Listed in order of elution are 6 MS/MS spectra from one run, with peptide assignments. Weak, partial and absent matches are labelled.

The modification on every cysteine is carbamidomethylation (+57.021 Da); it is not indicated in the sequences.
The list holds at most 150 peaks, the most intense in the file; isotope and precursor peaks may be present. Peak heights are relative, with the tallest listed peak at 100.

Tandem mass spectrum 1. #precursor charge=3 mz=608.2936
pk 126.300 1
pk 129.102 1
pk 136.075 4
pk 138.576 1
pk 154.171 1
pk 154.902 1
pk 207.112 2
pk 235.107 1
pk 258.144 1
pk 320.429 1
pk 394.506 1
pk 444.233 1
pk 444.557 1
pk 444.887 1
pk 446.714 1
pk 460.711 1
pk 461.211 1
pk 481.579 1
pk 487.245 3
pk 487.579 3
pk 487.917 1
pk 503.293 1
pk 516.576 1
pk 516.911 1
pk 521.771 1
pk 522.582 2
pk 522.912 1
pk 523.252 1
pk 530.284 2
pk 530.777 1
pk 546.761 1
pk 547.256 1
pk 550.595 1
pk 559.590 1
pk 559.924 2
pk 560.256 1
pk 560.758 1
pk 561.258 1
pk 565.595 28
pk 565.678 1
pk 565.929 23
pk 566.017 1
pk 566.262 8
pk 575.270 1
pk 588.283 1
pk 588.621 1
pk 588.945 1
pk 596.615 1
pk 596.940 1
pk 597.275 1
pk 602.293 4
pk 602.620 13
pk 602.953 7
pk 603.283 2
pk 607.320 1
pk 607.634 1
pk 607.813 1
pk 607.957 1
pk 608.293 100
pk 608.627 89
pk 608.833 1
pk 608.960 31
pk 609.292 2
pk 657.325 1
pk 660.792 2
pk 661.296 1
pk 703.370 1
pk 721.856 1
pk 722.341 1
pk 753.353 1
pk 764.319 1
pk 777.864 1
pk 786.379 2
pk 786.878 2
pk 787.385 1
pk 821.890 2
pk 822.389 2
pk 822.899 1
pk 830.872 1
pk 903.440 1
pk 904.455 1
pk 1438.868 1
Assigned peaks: none made
Candidates: unassigned

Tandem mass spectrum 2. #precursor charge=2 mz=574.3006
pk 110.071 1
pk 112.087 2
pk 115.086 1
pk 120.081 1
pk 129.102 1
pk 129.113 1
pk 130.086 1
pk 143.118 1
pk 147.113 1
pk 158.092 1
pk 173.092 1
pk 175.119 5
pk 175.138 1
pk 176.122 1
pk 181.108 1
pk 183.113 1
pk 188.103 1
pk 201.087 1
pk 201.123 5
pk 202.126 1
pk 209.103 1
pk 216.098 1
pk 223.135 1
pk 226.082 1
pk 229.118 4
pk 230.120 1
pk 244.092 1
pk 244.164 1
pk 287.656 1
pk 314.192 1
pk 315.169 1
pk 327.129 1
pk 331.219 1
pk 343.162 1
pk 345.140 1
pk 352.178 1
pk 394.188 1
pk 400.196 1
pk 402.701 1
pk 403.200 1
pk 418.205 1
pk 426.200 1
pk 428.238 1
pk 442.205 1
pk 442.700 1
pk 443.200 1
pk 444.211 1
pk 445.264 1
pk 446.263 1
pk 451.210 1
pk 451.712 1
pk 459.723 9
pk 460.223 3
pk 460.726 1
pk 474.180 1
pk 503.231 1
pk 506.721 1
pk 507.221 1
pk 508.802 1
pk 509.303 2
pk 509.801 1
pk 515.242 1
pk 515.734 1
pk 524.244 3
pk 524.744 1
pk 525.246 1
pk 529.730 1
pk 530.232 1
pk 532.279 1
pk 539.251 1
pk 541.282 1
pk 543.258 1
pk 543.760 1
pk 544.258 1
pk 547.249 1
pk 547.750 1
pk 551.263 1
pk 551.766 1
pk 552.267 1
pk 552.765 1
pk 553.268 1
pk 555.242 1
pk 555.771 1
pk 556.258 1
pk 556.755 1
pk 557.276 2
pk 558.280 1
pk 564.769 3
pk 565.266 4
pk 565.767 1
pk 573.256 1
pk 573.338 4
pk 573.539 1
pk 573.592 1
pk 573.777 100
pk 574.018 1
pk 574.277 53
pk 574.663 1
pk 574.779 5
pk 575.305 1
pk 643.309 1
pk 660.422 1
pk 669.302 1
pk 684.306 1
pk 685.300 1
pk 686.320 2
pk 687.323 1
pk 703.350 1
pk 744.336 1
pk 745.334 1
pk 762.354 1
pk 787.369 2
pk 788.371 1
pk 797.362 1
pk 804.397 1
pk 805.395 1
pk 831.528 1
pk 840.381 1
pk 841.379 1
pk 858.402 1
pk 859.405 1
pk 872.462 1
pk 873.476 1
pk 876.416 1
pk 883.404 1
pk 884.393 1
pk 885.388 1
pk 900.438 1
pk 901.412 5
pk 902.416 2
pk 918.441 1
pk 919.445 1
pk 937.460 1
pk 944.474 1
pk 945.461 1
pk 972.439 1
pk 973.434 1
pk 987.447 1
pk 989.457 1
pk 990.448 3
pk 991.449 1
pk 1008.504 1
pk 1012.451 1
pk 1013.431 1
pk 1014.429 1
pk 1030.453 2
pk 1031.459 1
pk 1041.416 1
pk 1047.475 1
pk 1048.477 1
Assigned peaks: none made
Candidates: no peptide assigned
Some peaks fit a peptide that may have been co-isolated: VENTEENRR/2 at m/z 573.78, with 175.119 y_1, 229.118 b_2, 331.219 y_2, 343.162 b_3, 444.211 b_4, 445.264 y_3, 703.350 y_5, 804.397 y_6, 918.441 y_7, 972.439 b_8, 1047.475 y_8

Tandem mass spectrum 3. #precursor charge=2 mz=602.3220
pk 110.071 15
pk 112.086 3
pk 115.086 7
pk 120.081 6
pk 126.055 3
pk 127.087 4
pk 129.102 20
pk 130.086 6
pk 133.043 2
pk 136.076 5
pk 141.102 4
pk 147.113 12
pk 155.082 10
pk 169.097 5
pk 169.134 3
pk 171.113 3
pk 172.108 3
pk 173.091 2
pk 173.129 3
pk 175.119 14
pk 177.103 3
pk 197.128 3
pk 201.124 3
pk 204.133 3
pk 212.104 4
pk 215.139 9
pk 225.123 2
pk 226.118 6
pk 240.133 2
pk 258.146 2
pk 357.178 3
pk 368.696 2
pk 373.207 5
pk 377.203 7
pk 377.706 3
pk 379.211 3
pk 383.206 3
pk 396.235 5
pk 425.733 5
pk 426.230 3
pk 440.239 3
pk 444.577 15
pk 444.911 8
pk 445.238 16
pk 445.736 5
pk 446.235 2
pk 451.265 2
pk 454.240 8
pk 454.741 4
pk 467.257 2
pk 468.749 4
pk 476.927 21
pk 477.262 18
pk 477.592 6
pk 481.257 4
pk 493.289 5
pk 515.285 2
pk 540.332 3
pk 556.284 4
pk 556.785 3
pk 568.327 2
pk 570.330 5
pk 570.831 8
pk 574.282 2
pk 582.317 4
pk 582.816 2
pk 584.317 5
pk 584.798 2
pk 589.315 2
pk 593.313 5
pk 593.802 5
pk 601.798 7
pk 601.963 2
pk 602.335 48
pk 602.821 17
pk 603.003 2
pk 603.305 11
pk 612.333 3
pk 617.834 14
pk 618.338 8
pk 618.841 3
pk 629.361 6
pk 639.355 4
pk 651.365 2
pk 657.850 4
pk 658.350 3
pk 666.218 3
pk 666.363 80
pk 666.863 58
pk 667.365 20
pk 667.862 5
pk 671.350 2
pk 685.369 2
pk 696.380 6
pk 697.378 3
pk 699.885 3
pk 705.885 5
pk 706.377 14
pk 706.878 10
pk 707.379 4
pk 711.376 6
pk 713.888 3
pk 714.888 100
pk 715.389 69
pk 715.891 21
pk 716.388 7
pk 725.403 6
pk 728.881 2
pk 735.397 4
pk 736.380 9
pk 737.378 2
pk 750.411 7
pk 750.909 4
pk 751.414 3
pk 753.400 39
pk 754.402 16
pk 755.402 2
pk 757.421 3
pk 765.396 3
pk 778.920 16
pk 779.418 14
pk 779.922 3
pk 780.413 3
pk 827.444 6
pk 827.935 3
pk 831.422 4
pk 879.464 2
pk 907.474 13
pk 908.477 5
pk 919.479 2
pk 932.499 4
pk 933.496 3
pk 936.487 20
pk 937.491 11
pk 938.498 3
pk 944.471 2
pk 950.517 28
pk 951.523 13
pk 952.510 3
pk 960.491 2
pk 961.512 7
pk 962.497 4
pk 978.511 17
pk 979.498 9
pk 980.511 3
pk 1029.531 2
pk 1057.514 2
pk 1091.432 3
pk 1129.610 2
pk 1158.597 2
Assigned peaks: 147.113 y_1 +K, 373.207 y_3 +PE, 629.361 y_6 +GKA, 757.421 y_7 +Q, 379.211 y_7(2+), 961.512 y_9 +GF, 481.257 y_9(2+), 831.422 b_8, 1057.514 b_10 +PE, 129.102 y_1-H2O, 130.086 y_1-NH3, 258.146 y_2-H2O, 612.333 y_6-NH3, 944.471 y_9-NH3, 225.123 b_2-H2O, 215.139 a_2, 1029.531 a_10, 593.313 prec-H2O(2+), 593.802 prec-NH3(2+), 120.081 imm(F)
Candidates:
1) ELGFQGKAPEK (tentative, 55%)

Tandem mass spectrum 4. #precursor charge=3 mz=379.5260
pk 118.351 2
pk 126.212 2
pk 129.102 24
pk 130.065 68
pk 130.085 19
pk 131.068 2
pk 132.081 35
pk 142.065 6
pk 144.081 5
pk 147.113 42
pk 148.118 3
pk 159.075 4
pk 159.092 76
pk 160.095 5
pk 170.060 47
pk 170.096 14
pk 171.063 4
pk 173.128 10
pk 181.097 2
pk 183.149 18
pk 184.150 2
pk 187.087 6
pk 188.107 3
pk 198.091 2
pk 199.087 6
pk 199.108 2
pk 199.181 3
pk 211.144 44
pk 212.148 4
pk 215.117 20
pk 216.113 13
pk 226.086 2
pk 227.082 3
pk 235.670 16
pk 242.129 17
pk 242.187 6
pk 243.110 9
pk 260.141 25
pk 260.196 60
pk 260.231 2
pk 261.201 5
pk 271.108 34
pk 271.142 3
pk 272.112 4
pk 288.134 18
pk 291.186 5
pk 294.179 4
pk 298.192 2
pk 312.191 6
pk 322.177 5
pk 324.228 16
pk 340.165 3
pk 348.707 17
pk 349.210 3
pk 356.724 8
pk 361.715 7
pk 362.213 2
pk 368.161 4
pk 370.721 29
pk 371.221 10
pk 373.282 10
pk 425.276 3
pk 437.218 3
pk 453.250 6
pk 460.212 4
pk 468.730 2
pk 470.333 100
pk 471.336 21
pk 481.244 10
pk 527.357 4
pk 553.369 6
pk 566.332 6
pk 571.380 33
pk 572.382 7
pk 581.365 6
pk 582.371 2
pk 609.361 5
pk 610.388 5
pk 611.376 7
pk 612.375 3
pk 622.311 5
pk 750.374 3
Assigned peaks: none made
Candidates: not identified

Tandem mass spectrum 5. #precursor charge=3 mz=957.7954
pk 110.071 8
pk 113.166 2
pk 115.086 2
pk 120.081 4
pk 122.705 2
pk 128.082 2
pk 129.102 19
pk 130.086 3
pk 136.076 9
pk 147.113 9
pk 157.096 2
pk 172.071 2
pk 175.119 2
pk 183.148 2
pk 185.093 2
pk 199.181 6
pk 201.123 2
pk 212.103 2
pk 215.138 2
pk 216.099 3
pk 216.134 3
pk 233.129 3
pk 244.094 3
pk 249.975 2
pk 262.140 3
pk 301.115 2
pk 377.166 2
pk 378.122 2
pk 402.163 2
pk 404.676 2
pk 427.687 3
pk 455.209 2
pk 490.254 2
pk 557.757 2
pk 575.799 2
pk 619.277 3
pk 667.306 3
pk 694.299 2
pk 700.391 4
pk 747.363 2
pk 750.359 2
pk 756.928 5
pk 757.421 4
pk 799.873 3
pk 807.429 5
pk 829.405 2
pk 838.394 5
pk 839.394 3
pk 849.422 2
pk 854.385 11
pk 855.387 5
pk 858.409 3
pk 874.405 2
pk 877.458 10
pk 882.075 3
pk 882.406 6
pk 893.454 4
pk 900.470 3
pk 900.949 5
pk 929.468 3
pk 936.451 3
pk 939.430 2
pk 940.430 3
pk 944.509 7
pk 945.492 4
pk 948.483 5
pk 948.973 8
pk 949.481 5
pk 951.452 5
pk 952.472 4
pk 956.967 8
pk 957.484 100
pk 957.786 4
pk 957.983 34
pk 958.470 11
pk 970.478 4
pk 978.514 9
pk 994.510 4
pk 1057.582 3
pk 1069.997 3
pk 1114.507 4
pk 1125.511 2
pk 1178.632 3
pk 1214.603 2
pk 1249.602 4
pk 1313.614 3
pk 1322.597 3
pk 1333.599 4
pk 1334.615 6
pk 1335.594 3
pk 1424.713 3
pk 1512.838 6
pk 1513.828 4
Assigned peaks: none made
Candidates: not identified

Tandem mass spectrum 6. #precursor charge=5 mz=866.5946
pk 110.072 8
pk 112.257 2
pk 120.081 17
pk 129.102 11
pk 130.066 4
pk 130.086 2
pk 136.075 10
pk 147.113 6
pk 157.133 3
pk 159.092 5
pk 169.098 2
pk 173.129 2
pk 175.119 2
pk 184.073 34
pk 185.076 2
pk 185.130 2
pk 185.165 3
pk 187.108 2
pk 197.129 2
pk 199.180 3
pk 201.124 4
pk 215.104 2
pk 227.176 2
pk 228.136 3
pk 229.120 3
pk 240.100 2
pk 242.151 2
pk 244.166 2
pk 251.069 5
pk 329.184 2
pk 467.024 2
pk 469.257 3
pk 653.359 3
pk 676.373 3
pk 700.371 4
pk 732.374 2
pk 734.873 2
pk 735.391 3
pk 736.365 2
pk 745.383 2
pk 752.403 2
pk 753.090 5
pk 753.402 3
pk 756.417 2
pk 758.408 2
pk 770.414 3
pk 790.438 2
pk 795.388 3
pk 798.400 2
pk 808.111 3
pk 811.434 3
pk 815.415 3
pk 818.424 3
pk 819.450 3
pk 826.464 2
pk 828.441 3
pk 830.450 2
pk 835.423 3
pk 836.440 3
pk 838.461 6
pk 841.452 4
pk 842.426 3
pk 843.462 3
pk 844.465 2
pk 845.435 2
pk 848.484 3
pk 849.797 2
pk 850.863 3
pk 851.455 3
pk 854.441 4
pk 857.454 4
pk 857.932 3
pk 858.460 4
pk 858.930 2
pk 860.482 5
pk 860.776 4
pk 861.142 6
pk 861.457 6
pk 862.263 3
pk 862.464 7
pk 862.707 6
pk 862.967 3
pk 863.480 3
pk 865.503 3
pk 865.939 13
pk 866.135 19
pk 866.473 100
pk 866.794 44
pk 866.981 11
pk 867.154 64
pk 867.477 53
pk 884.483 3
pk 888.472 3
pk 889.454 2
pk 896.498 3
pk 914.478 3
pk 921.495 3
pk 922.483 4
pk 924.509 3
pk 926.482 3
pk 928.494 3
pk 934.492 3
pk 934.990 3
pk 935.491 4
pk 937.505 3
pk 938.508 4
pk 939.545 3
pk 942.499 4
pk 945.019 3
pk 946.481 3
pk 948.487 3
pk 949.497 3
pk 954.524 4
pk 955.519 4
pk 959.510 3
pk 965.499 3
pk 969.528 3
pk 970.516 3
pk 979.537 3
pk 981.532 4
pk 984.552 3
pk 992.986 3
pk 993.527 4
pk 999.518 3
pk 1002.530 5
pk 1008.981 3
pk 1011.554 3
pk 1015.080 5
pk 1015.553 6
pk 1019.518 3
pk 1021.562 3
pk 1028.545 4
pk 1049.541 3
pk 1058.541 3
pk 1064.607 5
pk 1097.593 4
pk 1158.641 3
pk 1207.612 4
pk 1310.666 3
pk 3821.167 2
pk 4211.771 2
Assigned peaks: none made
Candidates: no confident match

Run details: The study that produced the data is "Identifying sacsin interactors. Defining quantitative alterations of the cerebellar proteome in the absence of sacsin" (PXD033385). Species listed for the study: Homo sapiens and Mus musculus. Sample details: strain: C57BL/6; material: cerebellum; genotype: wild type; extract: whole tissue lysate (8 M urea); method: Orbitrap Exploris 480. Protease: trypsin. The fragments were produced by HCD.